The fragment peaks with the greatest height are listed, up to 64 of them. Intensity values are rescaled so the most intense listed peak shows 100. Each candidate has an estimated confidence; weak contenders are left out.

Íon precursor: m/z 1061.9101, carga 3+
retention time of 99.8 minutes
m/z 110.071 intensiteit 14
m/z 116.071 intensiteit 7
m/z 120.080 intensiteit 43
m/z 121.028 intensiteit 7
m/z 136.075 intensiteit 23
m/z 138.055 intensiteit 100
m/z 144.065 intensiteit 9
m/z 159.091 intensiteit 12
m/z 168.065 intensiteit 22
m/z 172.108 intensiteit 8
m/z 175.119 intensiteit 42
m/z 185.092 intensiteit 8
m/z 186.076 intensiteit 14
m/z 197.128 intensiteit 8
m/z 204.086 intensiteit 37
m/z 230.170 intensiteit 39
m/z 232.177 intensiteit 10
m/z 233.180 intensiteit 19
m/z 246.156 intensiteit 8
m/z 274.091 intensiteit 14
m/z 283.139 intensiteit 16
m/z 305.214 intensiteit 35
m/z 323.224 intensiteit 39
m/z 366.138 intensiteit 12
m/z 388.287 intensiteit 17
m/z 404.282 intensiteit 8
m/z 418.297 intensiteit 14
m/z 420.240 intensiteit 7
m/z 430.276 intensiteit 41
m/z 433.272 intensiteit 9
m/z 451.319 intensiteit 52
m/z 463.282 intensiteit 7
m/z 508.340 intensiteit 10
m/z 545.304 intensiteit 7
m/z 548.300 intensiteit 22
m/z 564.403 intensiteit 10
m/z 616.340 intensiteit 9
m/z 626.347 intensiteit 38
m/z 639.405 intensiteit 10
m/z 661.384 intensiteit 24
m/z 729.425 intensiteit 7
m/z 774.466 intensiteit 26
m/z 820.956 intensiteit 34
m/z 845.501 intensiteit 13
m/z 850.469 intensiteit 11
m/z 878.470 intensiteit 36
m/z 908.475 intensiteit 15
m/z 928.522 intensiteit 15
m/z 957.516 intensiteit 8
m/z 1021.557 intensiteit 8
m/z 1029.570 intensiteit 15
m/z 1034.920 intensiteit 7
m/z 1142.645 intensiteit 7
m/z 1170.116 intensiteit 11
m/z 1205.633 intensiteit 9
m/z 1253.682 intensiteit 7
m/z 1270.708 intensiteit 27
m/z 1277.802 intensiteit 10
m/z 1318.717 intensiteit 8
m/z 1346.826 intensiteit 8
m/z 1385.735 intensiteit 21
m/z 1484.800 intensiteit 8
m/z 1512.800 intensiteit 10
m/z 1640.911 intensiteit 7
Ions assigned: 175.119 y1 | 430.276 y4 | 878.470 y16++ | 305.214 tag ion | 820.956 y15++ | 1270.708 y12 | 774.466 b4 | 661.384 b3 | 548.300 b2 | 1385.735 y13 | 1029.570 y10 | 928.522 y9 | 845.501 b5 | 1170.116 y18++ | 850.469 b9++ | 639.405 b6++ | 1277.802 b6 | 433.272 b1 | 616.340 y6 | 1205.633 y19++ | 957.516 b11++ | 1484.800 y14 | 246.156 y2 | 1318.717 y21++ | 420.240 y8-H2O++ | 729.425 y7 | 1142.645 y11 | 1253.682 y12-NH3 | 1640.911 y15 | 545.304 y5
Call: (tmtpro)-QDLLAK(tmtpro)C(triox)DRVDQLTAQLADLAAR (confidence 90%)
Formula: C122[13C]14H233N35[15N]4O45S | Monoisotopic mass: 3182.7215 Da | Precursor error: -4.1 ppm | Share of listed intensity explained: 43% | Bonds covered: 20 of 22 | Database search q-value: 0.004 | Source protein: Vinculin (VCL, P18206) | Residues: 539-561 | Protein's organism: Homo sapiens | Order taken from the database: A15-Q16, L20-A21

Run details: Material from Homo sapiens was analysed. The protease here was trypsin. Spectra were recorded on Orbitrap Exploris 480 using HCD fragmentation.